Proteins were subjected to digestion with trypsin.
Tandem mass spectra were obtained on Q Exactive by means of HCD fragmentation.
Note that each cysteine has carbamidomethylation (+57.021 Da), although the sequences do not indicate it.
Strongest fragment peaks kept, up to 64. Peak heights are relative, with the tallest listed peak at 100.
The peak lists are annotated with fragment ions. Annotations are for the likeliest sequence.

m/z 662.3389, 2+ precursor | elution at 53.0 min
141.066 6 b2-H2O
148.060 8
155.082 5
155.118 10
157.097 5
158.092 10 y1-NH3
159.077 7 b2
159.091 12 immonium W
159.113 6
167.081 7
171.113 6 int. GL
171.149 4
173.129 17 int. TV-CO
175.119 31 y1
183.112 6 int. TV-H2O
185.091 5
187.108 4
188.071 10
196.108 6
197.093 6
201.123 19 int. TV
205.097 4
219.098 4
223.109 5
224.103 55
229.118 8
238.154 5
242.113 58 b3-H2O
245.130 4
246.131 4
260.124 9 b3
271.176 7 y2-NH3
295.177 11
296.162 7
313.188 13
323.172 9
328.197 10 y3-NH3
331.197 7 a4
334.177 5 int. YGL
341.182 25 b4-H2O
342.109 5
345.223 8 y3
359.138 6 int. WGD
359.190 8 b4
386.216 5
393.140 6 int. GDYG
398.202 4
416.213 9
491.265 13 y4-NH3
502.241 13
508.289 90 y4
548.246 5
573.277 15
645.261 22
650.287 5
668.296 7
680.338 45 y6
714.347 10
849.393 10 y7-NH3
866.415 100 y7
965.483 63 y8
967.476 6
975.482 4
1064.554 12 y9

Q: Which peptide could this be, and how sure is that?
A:
#1 GTTVVWGDYGLR, 99%